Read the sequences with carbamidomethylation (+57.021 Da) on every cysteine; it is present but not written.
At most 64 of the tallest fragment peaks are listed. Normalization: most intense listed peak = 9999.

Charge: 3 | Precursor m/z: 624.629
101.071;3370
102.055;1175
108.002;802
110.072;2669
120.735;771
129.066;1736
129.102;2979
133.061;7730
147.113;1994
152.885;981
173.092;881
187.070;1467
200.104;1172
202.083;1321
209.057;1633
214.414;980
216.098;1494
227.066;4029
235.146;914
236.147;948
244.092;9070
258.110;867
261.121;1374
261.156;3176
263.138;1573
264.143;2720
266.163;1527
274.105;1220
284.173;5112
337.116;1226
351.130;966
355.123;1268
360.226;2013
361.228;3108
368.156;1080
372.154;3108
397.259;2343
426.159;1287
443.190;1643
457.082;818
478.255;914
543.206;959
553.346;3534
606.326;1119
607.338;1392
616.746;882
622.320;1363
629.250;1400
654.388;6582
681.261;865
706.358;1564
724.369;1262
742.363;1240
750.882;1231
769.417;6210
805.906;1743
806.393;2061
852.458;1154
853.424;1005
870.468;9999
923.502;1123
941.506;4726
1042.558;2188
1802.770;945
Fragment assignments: 101.07 (immonium Q) | 102.06 (immonium E) | 110.07 (immonium H) | 129.07 (int. AG) | 129.10 (y1-H2O+) | 147.11 (y1+) | 173.09 (int. TA) | 187.07 (int. GE) | 200.10 (int. QA) | 202.08 (int. SN) | 216.10 (a2+) | 227.07 (b2-NH3+) | 244.09 (b2+) | 258.11 (int. AGE) | 266.16 (y2-H2O+) | 274.11 (int. GES) | 284.17 (y2+) | 355.12 (b3-NH3+) | 372.15 (b3+) | 397.26 (y3+) | 426.16 (b4-NH3+) | 443.19 (b4+) | 553.35 (y5+) | 622.32 (y12++) | 629.25 (b6+) | 654.39 (y6+) | 706.36 (y14-H2O++) | 742.36 (y15-NH3++) | 750.88 (y15++) | 769.42 (y7+) | 805.91 (y16-H2O++) | 806.39 (y16-NH3++) | 852.46 (y8-H2O+) | 870.47 (y8+) | 923.50 (y9-H2O+) | 941.51 (y9+) | 1042.56 (y10+)
Possible peptides:
* DQQAGESNTATDTGVIHK | near certain, 99%
Mods: none
Calculated monoisotopic mass: 1870.8657 Da
Explained intensity: 70%
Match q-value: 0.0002
Protein match: Mitochondrial escape protein 2 (YME2, P32843)
Location: 53-70
Species: Saccharomyces cerevisiae
Neutral mass: 1870.865 Da
Order not fixed by the main ion series: D1-Q2, G5-E6, S7-N8, G14-V15

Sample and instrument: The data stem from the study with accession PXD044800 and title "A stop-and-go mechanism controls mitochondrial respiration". The origin of the sample is Saccharomyces cerevisiae. Sample conditions: material: mitochondria. Proteins were proteolysed with trypsin. The instrument in this experiment was Orbitrap Exploris 480.